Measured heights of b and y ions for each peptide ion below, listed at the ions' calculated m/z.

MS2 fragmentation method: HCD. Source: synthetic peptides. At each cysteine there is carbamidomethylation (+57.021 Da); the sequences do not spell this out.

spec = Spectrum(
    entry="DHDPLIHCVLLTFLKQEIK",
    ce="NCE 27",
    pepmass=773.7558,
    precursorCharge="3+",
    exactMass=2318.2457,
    peakList={
    147.11: (0.08, "y1"),
    253.09: (0.39, "b2"),
    260.20: (0.11, "y2"),
    368.12: (0.47, "b3"),
    453.28: (0.08, "y7 2+"),
    494.72: (0.21, "b8 2+"),
    544.25: (0.26, "b9 2+"),
    600.80: (0.26, "b10 2+"),
    657.34: (0.13, "b11 2+"),
    691.34: (0.08, "b6"),
    758.48: (0.08, "y6"),
    814.96: (0.16, "y13 2+"),
    976.57: (1.00, "y16 2+"),
    1006.59: (0.21, "y8"),
    1030.54: (0.11, "b17 2+"),
    1034.09: (0.50, "y17 2+"),
    1119.68: (0.16, "y9"),
    1232.76: (0.16, "y10")
}
)

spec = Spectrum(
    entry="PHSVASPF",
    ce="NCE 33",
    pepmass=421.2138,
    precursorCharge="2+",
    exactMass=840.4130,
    peakList={
    166.09: (0.03, "y1"),
    235.12: (0.55, "b2"),
    263.14: (1.00, "y2"),
    290.15: (0.02, "b6 2+"),
    322.15: (0.15, "b3"),
    338.67: (0.02, "b7 2+"),
    350.17: (0.05, "y3"),
    421.22: (0.08, "b4"),
    492.26: (0.12, "b5"),
    579.29: (0.26, "b6")
}
)

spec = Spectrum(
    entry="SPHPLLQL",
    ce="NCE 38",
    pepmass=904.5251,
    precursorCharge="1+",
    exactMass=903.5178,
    peakList={
    185.09: (0.07, "b2"),
    260.16: (0.25, "y2"),
    322.15: (1.00, "b3"),
    373.24: (0.11, "y3"),
    419.20: (0.15, "b4"),
    532.29: (0.13, "b5"),
    583.38: (0.27, "y5"),
    645.37: (0.07, "b6")
}
)

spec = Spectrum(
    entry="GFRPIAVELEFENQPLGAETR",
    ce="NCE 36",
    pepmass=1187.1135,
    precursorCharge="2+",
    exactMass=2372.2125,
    peakList={
    175.12: (0.41, "y1"),
    205.10: (0.14, "b2"),
    276.17: (0.74, "y2"),
    361.20: (1.00, "b3"),
    405.21: (0.07, "y3"),
    476.25: (0.07, "y4"),
    533.27: (0.20, "y5"),
    571.34: (0.08, "b5"),
    642.37: (0.08, "b6"),
    646.35: (0.05, "y6"),
    741.44: (0.14, "b7"),
    743.40: (0.44, "y7"),
    815.91: (0.07, "b14 2+"),
    870.48: (0.30, "b8"),
    871.46: (0.20, "y8"),
    983.57: (0.10, "b9"),
    985.51: (0.38, "y9"),
    1085.07: (0.05, "y19 2+"),
    1112.61: (0.35, "b10"),
    1114.55: (0.13, "y10"),
    1259.68: (0.06, "b11"),
    1261.62: (0.35, "y11"),
    1388.72: (0.20, "b12"),
    1390.66: (0.18, "y12"),
    1502.76: (0.12, "b13"),
    1503.74: (0.33, "y13"),
    1630.82: (0.19, "b14"),
    1632.79: (0.19, "y14"),
    1731.85: (0.14, "y15"),
    1802.89: (0.13, "y16"),
    1840.96: (0.06, "b16"),
    1969.02: (0.04, "b18")
}
)

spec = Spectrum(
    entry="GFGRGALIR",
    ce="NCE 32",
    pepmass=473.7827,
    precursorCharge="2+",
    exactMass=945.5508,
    peakList={
    175.12: (1.00, "y1"),
    205.10: (0.22, "b2"),
    262.12: (0.04, "b3"),
    288.20: (0.07, "y2"),
    330.18: (0.01, "b7 2+"),
    343.23: (0.04, "y6 2+"),
    371.74: (0.12, "y7 2+"),
    401.29: (0.07, "y3"),
    418.22: (0.13, "b4"),
    445.27: (0.04, "y8 2+"),
    472.32: (0.09, "y4"),
    475.24: (0.01, "b5"),
    529.35: (0.61, "y5"),
    546.28: (0.11, "b6"),
    659.36: (0.76, "b7"),
    772.45: (0.42, "b8")
}
)

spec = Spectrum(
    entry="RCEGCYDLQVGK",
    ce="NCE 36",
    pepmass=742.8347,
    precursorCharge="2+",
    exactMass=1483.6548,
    peakList={
    147.11: (0.11, "y1"),
    204.13: (0.39, "y2"),
    303.20: (0.21, "y3"),
    317.14: (0.03, "b2"),
    431.26: (0.03, "y4"),
    446.18: (0.08, "b3"),
    471.17: (0.11, "b7 2+"),
    503.20: (0.03, "b4"),
    527.71: (0.02, "b8 2+"),
    544.35: (0.04, "y5"),
    663.23: (0.21, "b5"),
    826.30: (0.08, "b6"),
    941.32: (1.00, "b7"),
    1054.41: (0.24, "b8"),
    1182.47: (0.27, "b9"),
    1281.54: (0.04, "b10"),
    1338.56: (0.02, "b11")
}
)

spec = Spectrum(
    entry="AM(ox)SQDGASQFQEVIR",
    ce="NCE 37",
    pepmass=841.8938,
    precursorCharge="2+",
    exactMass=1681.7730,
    peakList={
    175.12: (0.43, "y1"),
    219.08: (0.49, "b2"),
    288.20: (0.23, "y2"),
    306.11: (0.14, "b3"),
    387.27: (0.32, "y3"),
    434.17: (0.01, "b4"),
    516.31: (0.26, "y4"),
    549.20: (0.04, "b5"),
    644.37: (0.29, "y5"),
    791.44: (0.53, "y6"),
    919.50: (0.32, "y7"),
    1006.53: (0.92, "y8"),
    1077.57: (0.24, "y9"),
    1134.59: (1.00, "y10"),
    1249.62: (0.67, "y11"),
    1377.68: (0.09, "y12"),
    1464.71: (0.31, "y13")
}
)

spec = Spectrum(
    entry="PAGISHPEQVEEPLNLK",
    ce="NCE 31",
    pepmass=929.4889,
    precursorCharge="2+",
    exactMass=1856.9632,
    peakList={
    147.11: (0.16, "y1"),
    169.10: (0.06, "b2"),
    226.12: (0.27, "b3"),
    260.20: (0.27, "y2"),
    339.20: (0.17, "b4"),
    374.24: (0.39, "y3"),
    395.20: (0.05, "b8 2+"),
    426.23: (0.20, "b5"),
    459.23: (0.05, "b9 2+"),
    487.32: (0.05, "y4"),
    508.76: (0.02, "b10 2+"),
    535.30: (0.39, "y9 2+"),
    563.29: (1.00, "b6"),
    573.28: (0.06, "b11 2+"),
    584.38: (0.93, "y5"),
    637.80: (0.16, "b12 2+"),
    648.35: (0.06, "y11 2+"),
    660.35: (0.05, "b7"),
    686.33: (0.21, "b13 2+"),
    713.42: (0.15, "y6"),
    716.88: (0.09, "y12 2+"),
    742.87: (0.05, "b14 2+"),
    760.39: (0.11, "y13 2+"),
    789.39: (0.10, "b8"),
    799.89: (0.10, "b15 2+"),
    842.46: (0.13, "y7"),
    845.44: (0.14, "y15 2+"),
    856.44: (0.11, "b16 2+"),
    880.96: (0.05, "y16 2+"),
    917.45: (0.15, "b9"),
    941.53: (0.09, "y8"),
    1016.52: (0.20, "b10"),
    1069.59: (0.06, "y9"),
    1145.56: (0.19, "b11"),
    1198.63: (0.06, "y10"),
    1274.60: (0.55, "b12"),
    1295.68: (0.90, "y11"),
    1432.74: (0.08, "y12"),
    1484.74: (0.12, "b14"),
    1519.78: (0.09, "y13"),
    1598.78: (0.05, "b15")
}
)